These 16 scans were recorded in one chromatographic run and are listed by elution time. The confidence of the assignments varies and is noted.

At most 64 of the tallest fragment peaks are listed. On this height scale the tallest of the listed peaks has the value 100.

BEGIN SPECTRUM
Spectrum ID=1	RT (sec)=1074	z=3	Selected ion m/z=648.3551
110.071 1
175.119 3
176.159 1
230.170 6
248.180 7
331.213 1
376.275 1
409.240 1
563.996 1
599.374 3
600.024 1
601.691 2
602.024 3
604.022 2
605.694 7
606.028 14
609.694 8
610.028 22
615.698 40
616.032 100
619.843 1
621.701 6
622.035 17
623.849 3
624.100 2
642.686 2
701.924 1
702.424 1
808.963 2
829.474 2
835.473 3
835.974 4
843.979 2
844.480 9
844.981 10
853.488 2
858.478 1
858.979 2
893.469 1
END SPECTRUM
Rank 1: [TMT6plex]-AK[TMT6plex]GPSESS[Phospho]K[TMT6plex]ER (35%) or [TMT6plex]-AK[TMT6plex]GPSES[Phospho]SK[TMT6plex]ER (25%) or [TMT6plex]-AK[TMT6plex]GPS[Phospho]ESSK[TMT6plex]ER (25%)
Annotation under the best match:
615.698: prec-H3PO4^3+
230.170: cleaved tag
835.974: b10-H3PO4^2+
175.119: y1
642.686: prec-NH3^3+
409.240: y5-H3PO4^2+
331.213: y3^2+

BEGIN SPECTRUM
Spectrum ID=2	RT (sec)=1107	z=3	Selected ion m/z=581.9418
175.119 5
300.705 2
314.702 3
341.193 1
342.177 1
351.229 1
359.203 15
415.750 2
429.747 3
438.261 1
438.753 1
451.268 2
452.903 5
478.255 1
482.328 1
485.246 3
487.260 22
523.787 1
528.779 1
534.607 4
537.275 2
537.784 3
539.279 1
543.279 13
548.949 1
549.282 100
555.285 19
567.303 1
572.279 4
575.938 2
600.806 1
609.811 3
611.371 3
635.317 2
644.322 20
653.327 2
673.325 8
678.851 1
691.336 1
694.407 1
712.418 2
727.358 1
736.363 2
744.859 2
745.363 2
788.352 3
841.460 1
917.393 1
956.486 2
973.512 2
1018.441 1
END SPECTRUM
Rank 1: [TMT6plex]-RLETEDTSGS[Phospho]PSR (95%)
Annotation:
549.282: prec-H3PO4^3+
487.260: b6^2+
644.322: b10-H3PO4^2+
359.203: y3
673.325: y7-H3PO4
175.119: y1
572.279: y6-H3PO4
788.352: y8-H3PO4
429.747: b5^2+
485.246: y5-H3PO4
537.784: b7^2+
314.702: b3^2+
611.371: b3-NH3
609.811: b9^2+
575.938: prec-H2O^3+
712.418: b4-NH3
736.363: b12-H3PO4^2+
956.486: b6-NH3
973.512: b6
482.328: b2-NH3
841.460: b5-NH3
342.177: y3-NH3
600.806: b9-H2O^2+
341.193: y3-H2O
1018.441: y10-H3PO4
478.255: b6-H2O^2+
917.393: y9-H3PO4
528.779: b7-H2O^2+

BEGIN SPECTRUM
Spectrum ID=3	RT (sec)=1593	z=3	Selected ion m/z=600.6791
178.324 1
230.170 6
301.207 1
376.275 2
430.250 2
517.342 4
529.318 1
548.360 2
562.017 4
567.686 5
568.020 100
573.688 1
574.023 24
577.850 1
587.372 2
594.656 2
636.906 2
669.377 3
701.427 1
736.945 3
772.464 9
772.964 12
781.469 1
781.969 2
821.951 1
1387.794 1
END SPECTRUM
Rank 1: [TMT6plex]-AEVAS[Phospho]QK[TMT6plex]ATK[TMT6plex] (99%)
Annotation:
568.020: prec-H3PO4^3+
230.170: cleaved tag
517.342: y5^2+
669.377: b5-H3PO4
430.250: b2
636.906: y8-H3PO4^2+
548.360: y3
376.275: y1
587.372: y7-H3PO4^2+
701.427: y9-H3PO4^2+
529.318: b3
301.207: b1
577.850: b7-H3PO4^2+

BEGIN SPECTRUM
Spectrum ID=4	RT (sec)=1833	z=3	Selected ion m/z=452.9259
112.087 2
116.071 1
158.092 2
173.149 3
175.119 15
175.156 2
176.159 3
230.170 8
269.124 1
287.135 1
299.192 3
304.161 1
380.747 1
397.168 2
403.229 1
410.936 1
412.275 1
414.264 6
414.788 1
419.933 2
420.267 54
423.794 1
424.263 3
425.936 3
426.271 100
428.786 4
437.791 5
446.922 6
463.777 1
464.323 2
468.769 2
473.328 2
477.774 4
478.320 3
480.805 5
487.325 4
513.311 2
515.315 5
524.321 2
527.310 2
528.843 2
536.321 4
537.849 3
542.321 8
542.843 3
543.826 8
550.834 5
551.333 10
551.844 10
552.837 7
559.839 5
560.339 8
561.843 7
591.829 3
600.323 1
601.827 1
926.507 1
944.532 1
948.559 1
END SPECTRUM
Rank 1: [TMT6plex]-S[Phospho]LSK[TMT6plex]VER (99%)
Annotation:
420.267: prec-H3PO4^3+
175.119: y1
230.170: cleaved tag
446.922: prec-H2O^3+
480.805: y6^2+
428.786: b4-H3PO4^2+
477.774: b4^2+
542.843: b6-H3PO4^2+
424.263: y5^2+
591.829: b6^2+
478.320: b5-H3PO4^2+
527.310: b5^2+
158.092: y1-NH3
397.168: b1
468.769: b4-H2O^2+
112.087: imm. R-NH3
412.275: b2-H3PO4
380.747: y4^2+
287.135: y2-NH3
304.161: y2
403.229: y3

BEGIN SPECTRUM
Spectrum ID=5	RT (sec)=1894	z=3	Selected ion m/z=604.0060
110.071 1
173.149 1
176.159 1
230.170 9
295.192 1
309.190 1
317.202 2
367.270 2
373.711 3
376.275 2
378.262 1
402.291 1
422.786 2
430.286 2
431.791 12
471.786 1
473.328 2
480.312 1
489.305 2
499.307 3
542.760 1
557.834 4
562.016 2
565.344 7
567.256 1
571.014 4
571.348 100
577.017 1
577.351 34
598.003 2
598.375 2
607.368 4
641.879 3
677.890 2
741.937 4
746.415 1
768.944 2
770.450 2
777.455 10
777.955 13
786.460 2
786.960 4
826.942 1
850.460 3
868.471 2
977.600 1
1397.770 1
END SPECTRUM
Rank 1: [TMT6plex]-SIS[Phospho]VHDEK[TMT6plex]K[TMT6plex] (99%)
Annotation:
571.348: prec-H3PO4^3+
431.791: y3^2+
230.170: cleaved tag
607.368: y6^2+
557.834: y5^2+
850.460: b6-H3PO4
499.307: b3-H3PO4
641.879: y7-H3PO4^2+
376.275: y1
317.202: b1
489.305: y4^2+
598.375: b4-H3PO4
367.270: y2^2+
430.286: b2
422.786: y3-H2O^2+
598.003: prec-H2O^3+
110.071: imm. H
977.600: y4
402.291: a2

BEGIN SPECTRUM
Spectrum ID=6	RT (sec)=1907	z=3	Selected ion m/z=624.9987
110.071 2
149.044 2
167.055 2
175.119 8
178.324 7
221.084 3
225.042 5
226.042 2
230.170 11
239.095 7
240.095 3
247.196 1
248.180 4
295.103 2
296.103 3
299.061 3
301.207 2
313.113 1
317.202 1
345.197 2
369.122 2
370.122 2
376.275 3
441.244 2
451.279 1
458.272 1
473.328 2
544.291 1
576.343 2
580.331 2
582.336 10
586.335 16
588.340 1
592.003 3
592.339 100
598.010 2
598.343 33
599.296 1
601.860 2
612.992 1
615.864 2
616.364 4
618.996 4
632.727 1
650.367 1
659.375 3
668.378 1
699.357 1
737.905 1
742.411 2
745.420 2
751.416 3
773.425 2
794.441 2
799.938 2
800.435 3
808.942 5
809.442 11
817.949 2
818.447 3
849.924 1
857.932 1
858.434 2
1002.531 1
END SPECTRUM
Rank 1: [TMT6plex]-ASSS[Phospho]K[TMT6plex]ESLSPSVR (40%) or [TMT6plex]-AS[Phospho]SSK[TMT6plex]ESLSPSVR (35%) or [TMT6plex]-ASS[Phospho]SK[TMT6plex]ESLSPSVR (25%)
Annotation under the best match:
592.339: prec-H3PO4^3+
230.170: cleaved tag
175.119: y1
616.364: y9^2+
618.996: prec-H2O^3+
659.375: b9-H3PO4^2+
751.416: b11-H3PO4^2+
745.420: y7
301.207: b1
615.864: b8-H3PO4^2+
441.244: y4-NH3
737.905: y12-H3PO4^2+
451.279: b5-H3PO4^2+
458.272: y4
699.357: b9-H2O^2+
544.291: b4-H3PO4
599.296: b7-H2O^2+

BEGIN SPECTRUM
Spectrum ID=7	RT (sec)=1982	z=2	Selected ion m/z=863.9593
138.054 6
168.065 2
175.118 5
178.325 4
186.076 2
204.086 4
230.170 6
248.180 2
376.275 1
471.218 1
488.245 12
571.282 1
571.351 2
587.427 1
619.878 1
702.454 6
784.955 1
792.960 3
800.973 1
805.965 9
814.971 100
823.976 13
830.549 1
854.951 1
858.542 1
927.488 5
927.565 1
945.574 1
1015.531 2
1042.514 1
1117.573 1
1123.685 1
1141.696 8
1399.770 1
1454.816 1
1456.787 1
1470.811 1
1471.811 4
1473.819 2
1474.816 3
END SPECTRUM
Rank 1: [TMT6plex]-K[TMT6plex]DGVSIT[Phospho]PSER (98%)
Annotation:
814.971: prec-H3PO4^2+
488.245: y4
1141.696: b7-H3PO4
702.454: b2
230.170: cleaved tag
927.488: y9-H3PO4
175.118: y1
571.351: b7-H3PO4^2+
1454.816: b10-H3PO4
858.542: b4
927.565: b5-H2O
587.427: b1
1042.514: y10-H3PO4
571.282: y5-H3PO4
830.549: a4
854.951: prec-H2O^2+
945.574: b5
471.218: y4-NH3
619.878: b8-H3PO4^2+

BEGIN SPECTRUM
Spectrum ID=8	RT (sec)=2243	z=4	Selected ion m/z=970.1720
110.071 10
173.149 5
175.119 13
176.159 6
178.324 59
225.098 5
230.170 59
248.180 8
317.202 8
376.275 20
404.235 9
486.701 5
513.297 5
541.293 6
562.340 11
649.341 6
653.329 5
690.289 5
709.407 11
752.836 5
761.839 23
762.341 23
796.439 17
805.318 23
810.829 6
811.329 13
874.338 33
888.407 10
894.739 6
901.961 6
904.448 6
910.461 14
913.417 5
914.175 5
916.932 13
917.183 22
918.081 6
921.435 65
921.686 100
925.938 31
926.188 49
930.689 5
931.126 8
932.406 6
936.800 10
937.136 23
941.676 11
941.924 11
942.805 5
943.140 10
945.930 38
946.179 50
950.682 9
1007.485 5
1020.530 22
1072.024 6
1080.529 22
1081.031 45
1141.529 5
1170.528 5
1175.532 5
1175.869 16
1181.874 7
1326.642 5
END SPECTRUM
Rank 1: [TMT6plex]-SSHC[Methylthio]DS[Phospho]PPRSQT[Phospho]PQDTNRAEIDSHSFGEK[TMT6plex] (65%) or [TMT6plex]-SSHC[Methylthio]DS[Phospho]PPRS[Phospho]QTPQDTNRAEIDSHSFGEK[TMT6plex] (20%) or [TMT6plex]-SSHC[Methylthio]DSPPRS[Phospho]QT[Phospho]PQDTNRAEIDSHSFGEK[TMT6plex] (5%)
Annotation under the best match:
230.170: cleaved tag
1081.031: y17^2+ isotope
874.338: b6-H3PO4
805.318: b5
1020.530: y7
1080.529: y17^2+
376.275: y1
796.439: y5
910.461: y14^2+
709.407: y4
562.340: y3
110.071: imm. H
404.235: b2
317.202: b1
810.829: b12-H3PO4^2+
541.293: b3
1072.024: y17-NH3^2+
513.297: a3
690.289: b4

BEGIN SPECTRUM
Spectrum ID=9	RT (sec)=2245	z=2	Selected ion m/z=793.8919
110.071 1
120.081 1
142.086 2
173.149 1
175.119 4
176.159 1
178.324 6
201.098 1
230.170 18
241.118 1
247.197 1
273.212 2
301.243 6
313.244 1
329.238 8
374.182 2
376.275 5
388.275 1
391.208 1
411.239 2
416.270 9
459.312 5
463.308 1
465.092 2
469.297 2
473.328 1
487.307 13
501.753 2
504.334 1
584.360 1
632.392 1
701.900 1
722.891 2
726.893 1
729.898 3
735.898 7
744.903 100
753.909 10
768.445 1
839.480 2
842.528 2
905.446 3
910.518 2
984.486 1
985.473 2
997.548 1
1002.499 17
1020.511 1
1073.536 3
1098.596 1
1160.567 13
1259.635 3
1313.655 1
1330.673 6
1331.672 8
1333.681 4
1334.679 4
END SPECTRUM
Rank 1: [TMT6plex]-VSAPPSAASTFS[Phospho]R (98%)
Annotation:
744.903: prec-H3PO4^2+
230.170: cleaved tag
1002.499: y10-H3PO4
1160.567: y12-H3PO4
487.307: b3
416.270: b2
329.238: b1
301.243: a1
459.312: a3
175.119: y1
1073.536: y11-H3PO4
905.446: y9-H3PO4
469.297: b3-H2O
839.480: b7
501.753: y10-H3PO4^2+
910.518: b8
120.081: imm. F
1098.596: b10
768.445: b6
584.360: b4
388.275: a2
391.208: y3-H3PO4
997.548: b9

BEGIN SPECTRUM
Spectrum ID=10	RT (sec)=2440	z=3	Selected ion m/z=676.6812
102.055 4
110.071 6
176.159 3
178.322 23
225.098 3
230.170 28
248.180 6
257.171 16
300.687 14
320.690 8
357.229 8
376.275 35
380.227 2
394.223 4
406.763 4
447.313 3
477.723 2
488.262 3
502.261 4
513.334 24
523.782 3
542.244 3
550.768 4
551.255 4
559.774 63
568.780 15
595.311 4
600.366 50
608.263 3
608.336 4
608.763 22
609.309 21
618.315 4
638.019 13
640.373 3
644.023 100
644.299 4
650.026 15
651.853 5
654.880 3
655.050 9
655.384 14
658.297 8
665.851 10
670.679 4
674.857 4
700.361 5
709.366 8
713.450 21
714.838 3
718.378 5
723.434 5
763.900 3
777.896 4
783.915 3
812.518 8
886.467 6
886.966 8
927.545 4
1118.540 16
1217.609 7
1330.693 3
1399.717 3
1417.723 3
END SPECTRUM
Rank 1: [TMT6plex]-RQGS[Phospho]FSEDVISHK[TMT6plex] (99%)
Annotation:
644.023: prec-H3PO4^3+
559.774: b8-H3PO4^2+
600.366: y3
376.275: y1
230.170: cleaved tag
513.334: y2
608.763: b8^2+
609.309: b9-H3PO4^2+
713.450: y4
257.171: y2^2+
1118.540: b8-H3PO4
300.687: y3^2+
665.851: b10-H3PO4^2+
812.518: y5
709.366: b11-H3PO4^2+
320.690: b4-H3PO4^2+
357.229: y4^2+
658.297: b9^2+
1217.609: b9-H3PO4
110.071: imm. H
406.763: y5^2+
927.545: y6
502.261: b7-H3PO4^2+
777.896: b12-H3PO4^2+
551.255: b7^2+
102.055: imm. E
670.679: prec-H2O^3+
394.223: b5-H3PO4^2+
640.373: b4-H3PO4
1330.693: b10-H3PO4
714.838: b10^2+
1417.723: b11-H3PO4
225.098: int SH
542.244: b7-H2O^2+
477.723: b6-H2O^2+

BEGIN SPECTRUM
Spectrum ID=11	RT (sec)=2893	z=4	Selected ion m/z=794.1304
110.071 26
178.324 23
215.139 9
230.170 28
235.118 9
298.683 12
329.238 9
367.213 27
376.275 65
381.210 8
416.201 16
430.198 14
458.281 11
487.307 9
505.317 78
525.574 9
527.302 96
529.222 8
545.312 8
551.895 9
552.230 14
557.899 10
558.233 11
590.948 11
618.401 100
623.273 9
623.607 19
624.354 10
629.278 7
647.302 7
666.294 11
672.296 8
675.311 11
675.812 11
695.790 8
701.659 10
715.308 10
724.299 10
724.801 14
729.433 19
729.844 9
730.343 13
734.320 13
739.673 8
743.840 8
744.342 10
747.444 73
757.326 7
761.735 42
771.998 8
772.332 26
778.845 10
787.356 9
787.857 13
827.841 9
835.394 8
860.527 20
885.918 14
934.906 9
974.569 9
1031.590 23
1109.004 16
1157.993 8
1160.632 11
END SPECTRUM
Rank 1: [TMT6plex]-VES[Phospho]PHGEETDGHSLTQEGNLELEK[TMT6plex] (99%)
Annotation:
618.401: y3
527.302: b3-H3PO4
505.317: y2
747.444: y4
376.275: y1
230.170: cleaved tag
110.071: imm. H
1031.590: y7
860.527: y5
729.433: y4-H2O
724.801: b11^2+ isotope
430.198: b5^2+
787.857: b13-H3PO4^2+ isotope
675.812: b11-H3PO4^2+ isotope
558.233: b13^3+ isotope
458.281: b2
675.311: b11-H3PO4^2+
1160.632: y8
744.342: b12-H3PO4^2+ isotope
557.899: b13^3+
724.299: b11^2+
624.354: b4-H3PO4
215.139: int LT
787.356: b13-H3PO4^2+
974.569: y6
329.238: b1
487.307: y2-H2O
235.118: int PH
695.790: b10^2+
771.998: b19^3+
743.840: b12-H3PO4^2+
381.210: b5-H3PO4^2+
629.278: b15^3+

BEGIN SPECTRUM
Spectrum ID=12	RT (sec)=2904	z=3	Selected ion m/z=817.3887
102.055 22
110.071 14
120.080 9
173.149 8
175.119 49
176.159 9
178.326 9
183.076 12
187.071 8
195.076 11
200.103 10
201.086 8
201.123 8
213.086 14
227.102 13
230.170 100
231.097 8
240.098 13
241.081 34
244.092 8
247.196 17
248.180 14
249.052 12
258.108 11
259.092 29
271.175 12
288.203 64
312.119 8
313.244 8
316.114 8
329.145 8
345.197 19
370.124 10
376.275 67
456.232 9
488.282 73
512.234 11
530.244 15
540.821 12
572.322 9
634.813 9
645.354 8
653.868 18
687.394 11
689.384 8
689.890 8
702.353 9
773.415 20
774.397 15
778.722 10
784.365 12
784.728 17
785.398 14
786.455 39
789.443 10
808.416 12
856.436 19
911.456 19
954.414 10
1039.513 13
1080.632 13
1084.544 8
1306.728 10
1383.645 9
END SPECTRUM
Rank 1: [TMT6plex]-QVDS[Phospho]SGAIDTQQHEEVELR (60%) or [TMT6plex]-QVDSS[Phospho]GAIDTQQHEEVELR (30%)
Annotation under the best match:
230.170: cleaved tag
288.203: y2
175.119: y1
102.055: imm. E
911.456: y7
856.436: b7-H3PO4
784.728: prec-H3PO4^3+
774.397: y6
110.071: imm. H
785.398: b6-H3PO4
1039.513: y8
271.175: y2-NH3
954.414: b7
456.232: y7^2+
634.813: y10^2+
1383.645: y11
572.322: b3
1084.544: b9-H3PO4
645.354: y5

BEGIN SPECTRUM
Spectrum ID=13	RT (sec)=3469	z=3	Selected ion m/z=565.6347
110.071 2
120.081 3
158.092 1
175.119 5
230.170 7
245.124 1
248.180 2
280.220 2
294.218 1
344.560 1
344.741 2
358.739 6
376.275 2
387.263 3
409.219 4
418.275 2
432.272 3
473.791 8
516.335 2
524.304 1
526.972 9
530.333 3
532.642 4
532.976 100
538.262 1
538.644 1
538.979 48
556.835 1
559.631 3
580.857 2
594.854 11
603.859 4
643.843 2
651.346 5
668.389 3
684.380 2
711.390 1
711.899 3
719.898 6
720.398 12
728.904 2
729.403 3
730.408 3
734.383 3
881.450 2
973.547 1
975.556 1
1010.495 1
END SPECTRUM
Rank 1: [TMT6plex]-K[TMT6plex]EFT[Phospho]LEFSR (99%)
Annotation:
532.976: prec-H3PO4^3+
594.854: b6-H3PO4^2+
473.791: b4-H3PO4^2+
230.170: cleaved tag
358.739: b2^2+
175.119: y1
651.346: y5
409.219: y3
432.272: b3^2+
734.383: y6-H3PO4
668.389: b7-H3PO4^2+
530.333: b5-H3PO4^2+
559.631: prec-H2O^3+
711.899: b8-H3PO4^2+
120.081: imm. F
643.843: b6^2+
881.450: y7-H3PO4
294.218: b1^2+
538.262: y4
1010.495: y8-H3PO4
158.092: y1-NH3
245.124: y2-NH3

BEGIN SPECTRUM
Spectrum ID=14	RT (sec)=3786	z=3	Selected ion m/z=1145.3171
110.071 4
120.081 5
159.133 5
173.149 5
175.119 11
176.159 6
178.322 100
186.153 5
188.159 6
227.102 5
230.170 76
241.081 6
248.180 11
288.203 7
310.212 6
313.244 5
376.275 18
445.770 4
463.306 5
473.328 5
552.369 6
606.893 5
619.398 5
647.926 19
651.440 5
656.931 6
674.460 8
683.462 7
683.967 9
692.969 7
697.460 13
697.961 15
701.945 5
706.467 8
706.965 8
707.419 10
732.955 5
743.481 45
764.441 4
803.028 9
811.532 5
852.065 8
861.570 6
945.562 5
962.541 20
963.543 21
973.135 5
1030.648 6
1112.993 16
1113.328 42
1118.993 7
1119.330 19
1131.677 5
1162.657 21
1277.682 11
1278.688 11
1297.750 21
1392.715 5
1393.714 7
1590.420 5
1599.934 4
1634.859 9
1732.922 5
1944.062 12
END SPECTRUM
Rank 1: [TMT6plex]-SK[TMT6plex]S[Phospho]PPK[TMT6plex]VPIVIQDDSLPTGPPPQIR (98%)
Annotation:
230.170: cleaved tag
743.481: b3-H3PO4
1162.657: y11
963.543: y9 isotope
962.541: y9
647.926: b6-H3PO4^2+
697.961: b7-H3PO4^2+ isotope
697.460: b7-H3PO4^2+
175.119: y1
1278.688: y12 isotope
1277.682: y12
707.419: y6
852.065: b10-H3PO4^2+
674.460: b2
288.203: y2
1393.714: y13 isotope
552.369: int PPK[TMT6plex]
310.212: int VPI
861.570: int PPK[TMT6plex]VPI
651.440: int PPK[TMT6plex]V
1732.922: y16
1392.715: y13
764.441: y7

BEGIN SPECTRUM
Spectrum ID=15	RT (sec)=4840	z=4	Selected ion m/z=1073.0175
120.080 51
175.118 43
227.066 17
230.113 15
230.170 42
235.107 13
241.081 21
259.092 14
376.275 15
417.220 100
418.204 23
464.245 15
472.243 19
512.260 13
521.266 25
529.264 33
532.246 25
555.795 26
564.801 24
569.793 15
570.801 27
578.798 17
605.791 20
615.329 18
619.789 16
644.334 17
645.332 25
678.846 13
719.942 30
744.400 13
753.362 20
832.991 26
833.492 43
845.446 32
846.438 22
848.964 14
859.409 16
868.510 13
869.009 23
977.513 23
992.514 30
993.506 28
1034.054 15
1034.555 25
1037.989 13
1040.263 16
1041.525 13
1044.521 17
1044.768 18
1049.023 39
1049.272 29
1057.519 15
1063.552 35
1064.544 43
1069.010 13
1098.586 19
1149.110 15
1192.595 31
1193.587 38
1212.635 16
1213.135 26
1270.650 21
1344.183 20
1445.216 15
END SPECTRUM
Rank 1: [TMT6plex]-RAGAEGSS[Phospho]NVFSMFDQTQIQEFK[TMT6plex]EAFTVIDQNR (45%) or [TMT6plex]-RAGAEGS[Phospho]SNVFSMFDQTQIQEFK[TMT6plex]EAFTVIDQNR (40%)
Annotation under the best match:
417.220: y3
120.080: imm. F
175.118: y1
230.170: cleaved tag
1063.552: y9
845.446: y7
1192.595: y10
992.514: y8
570.801: b10-H3PO4^2+
1213.135: y18^2+ isotope
521.266: b9-H3PO4^2+
645.332: y5
1034.555: y15^2+ isotope
532.246: y4
977.513: y14^2+
644.334: b11-H3PO4^2+
619.789: b10^2+
1212.635: y18^2+
1034.054: y15^2+
464.245: b8-H3PO4^2+
848.964: y12^2+
744.400: y6
1041.525: b9-H3PO4

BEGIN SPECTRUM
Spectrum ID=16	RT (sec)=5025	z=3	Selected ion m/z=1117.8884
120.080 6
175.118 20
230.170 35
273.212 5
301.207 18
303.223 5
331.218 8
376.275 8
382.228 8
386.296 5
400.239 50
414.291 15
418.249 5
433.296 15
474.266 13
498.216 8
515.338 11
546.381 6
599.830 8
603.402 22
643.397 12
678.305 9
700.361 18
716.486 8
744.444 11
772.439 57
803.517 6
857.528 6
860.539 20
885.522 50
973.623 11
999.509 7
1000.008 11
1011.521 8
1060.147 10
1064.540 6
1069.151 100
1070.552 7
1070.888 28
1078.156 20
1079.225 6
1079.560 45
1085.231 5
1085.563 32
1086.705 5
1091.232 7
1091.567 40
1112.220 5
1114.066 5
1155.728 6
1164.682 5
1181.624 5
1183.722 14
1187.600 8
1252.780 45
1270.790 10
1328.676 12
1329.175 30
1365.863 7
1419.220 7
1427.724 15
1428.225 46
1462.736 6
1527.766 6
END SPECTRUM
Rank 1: [TMT6plex]-TS[Phospho]PTPSVFVELGEEELEAVTARPEAVER (85%) or anything else (15%)
Annotation:
400.239: b2-H3PO4
1428.225: y26^2+ isotope
230.170: cleaved tag
1329.175: y24^2+ isotope
175.118: y1
700.361: y6
1427.724: y26^2+
474.266: y4
1328.676: y24^2+
1000.008: y18^2+ isotope
678.305: b4-H2O
331.218: b1
1011.521: y9-NH3
599.830: y11^2+
498.216: b2
1419.220: y26-NH3^2+
999.509: y18^2+
120.080: imm. F
1181.624: y11-NH3
303.223: a1
1112.220: prec-NH3^3+
1085.231: prec-H3PO4^3+

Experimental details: Sample organism: Mus musculus. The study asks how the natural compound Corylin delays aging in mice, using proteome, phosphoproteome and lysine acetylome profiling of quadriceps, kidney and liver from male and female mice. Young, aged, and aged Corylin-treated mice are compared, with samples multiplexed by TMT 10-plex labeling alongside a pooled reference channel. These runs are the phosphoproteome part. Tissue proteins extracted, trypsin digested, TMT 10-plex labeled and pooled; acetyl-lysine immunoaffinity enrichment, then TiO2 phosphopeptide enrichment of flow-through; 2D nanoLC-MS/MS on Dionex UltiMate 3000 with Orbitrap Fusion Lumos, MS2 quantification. The peptides result from digestion with trypsin. The measurements were made on Orbitrap Fusion Lumos.